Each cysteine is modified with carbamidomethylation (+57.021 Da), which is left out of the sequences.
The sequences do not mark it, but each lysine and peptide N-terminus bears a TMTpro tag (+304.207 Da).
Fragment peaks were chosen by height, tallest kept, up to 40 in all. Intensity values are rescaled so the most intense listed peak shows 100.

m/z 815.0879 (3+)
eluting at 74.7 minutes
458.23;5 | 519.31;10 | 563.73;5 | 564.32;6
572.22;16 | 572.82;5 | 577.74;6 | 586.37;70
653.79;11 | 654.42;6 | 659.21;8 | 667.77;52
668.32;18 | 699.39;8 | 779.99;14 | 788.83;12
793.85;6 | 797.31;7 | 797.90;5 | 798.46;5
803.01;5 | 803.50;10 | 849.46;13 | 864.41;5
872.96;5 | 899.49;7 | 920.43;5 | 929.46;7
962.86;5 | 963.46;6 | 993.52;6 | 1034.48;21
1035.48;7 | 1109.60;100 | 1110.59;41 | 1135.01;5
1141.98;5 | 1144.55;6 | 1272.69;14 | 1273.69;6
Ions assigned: 458.23 [y4]; 586.37 [y6]; 699.39 [y7]; 899.49 [y9]; 1109.60 [y11]; 1272.69 [y12]; 797.90 [y15^2]; 963.46 [y18^2]; 519.31 [b2]; 849.46 [b5]; 920.43 [b6]; 1034.48 [b7]; 667.77 [b9^2]; 872.96 [b13^2]; 929.46 [b14^2]; 993.52 [b16^2]; 1135.01 [b19^2]; 788.83 [y15-H2O^2]; 1035.48 [b7 13C]; 1110.59 [y11 13C]; 1273.69 [y12 13C]
Best candidate: VDSQDANHYPLSLIGAPGER (confidence 0.99)
Mass error: -1.8 ppm
Matched intensity: 73%
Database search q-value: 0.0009
Protein: Siderophore biosynthesis non-ribosomal peptide synthetase modules, Bacillibactin synthetase component F (KY5_0656c, A0A291Q2H8)
Location: 373-392
Protein's organism: Streptomyces formicae
Precursor neutral mass: 2442.242 Da
Order not fixed by the main ion series: V1-D2, S3-D5, P10-L11, S12-L13, G15-A16, P17-E19

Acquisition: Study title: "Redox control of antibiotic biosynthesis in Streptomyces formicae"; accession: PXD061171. The analysed material came from Streptomyces formicae. Conditions of this sample: material: whole-cell biomass; medium: SFM agar; time: 5 days growth. The proteins were cleaved with trypsin. Measured on Orbitrap Eclipse (CID). Fragment m/z values are accurate only to about 0.5.